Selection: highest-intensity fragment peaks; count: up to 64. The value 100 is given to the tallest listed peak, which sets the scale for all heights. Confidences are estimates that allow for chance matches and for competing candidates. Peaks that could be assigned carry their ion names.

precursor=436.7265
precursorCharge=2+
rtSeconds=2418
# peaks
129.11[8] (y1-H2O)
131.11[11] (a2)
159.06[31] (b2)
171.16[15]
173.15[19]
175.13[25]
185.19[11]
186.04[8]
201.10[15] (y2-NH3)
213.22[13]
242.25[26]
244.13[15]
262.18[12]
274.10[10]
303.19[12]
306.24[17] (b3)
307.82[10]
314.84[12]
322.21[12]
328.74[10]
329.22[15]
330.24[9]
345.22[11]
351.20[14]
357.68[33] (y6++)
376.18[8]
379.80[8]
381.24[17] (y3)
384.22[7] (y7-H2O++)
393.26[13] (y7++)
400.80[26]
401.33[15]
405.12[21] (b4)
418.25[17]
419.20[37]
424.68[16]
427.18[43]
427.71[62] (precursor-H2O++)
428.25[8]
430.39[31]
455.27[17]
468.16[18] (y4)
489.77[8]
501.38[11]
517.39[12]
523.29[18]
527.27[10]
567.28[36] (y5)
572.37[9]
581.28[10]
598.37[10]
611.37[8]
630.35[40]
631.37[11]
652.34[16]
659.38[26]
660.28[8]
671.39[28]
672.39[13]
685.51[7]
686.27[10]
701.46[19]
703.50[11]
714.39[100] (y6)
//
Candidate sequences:
1) SAFVSYAK - 98%
Modifications: none | Calculated monoisotopic mass: 871.4440 Da | Precursor error: -6.3 ppm | From protein: Uncharacterized protein (AB1Y20_013095, A0AB34IKP0) | Location: 75-82 | Neutral mass: 871.438 Da | Order not shown by the fragments: Y6-K8

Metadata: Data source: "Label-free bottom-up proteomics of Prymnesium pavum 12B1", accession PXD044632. Taxonomy: Prymnesium parvum. Recorded for this sample: strain: 12B1; material: lyophilized cell pellet; extract: tryptic peptides (urea/SDS lysate). Digestion protease: trypsin. How were the spectra acquired? On Orbitrap Fusion, using CID. Low-resolution MS/MS; allow 0.5 m/z on fragment masses.